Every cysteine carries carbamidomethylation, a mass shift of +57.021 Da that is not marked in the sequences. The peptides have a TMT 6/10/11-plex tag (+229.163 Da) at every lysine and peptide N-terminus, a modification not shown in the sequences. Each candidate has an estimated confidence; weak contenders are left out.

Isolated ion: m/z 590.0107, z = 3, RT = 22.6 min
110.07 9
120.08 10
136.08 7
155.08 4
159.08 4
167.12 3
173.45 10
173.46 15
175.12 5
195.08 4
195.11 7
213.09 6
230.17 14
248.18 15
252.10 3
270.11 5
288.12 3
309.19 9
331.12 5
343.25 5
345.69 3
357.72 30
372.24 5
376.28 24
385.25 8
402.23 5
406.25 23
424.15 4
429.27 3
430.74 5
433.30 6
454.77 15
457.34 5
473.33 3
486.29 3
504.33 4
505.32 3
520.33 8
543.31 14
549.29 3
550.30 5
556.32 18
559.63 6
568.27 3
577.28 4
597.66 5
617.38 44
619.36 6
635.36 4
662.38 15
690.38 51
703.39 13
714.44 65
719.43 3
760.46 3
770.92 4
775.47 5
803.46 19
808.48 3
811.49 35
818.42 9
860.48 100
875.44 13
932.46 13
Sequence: QAGGFLGPPPPSGK
Confidence in the match: 99%
Precursor error: +1.0 ppm | Intensity explained: 66% | Backbone bonds with an ion: 12 of 13 | From protein: Calcium load-activated calcium channel (TMCO1, Q9UM00) | Protein positions: 224-237 | Organism: Homo sapiens | Observed mass: 1767.010 Da
Explained peaks: y1 = 376.28, y2 = 433.30, y3 = 520.33, y4 = 617.38, y4^2 = 309.19, y5 = 714.44, y5^2 = 357.72, y6 = 811.49, y6^2 = 406.25, y7^2 = 454.77, b2 = 429.27, b3 = 486.29, b4 = 543.31, b5 = 690.38, b6 = 803.46, b7 = 860.48, a5 = 662.38, a6 = 775.47, int GP = 155.08, int PP-CO = 167.12, int PP = 195.11, F immonium = 120.08, cleaved tag = 230.17

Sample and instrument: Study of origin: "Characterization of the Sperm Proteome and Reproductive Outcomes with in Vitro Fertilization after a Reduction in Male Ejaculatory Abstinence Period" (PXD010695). Source species: Homo sapiens. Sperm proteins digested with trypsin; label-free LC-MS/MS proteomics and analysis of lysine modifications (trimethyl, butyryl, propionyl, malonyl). Digestion was done with trypsin. Spectra from Orbitrap Fusion, fragmentation method HCD.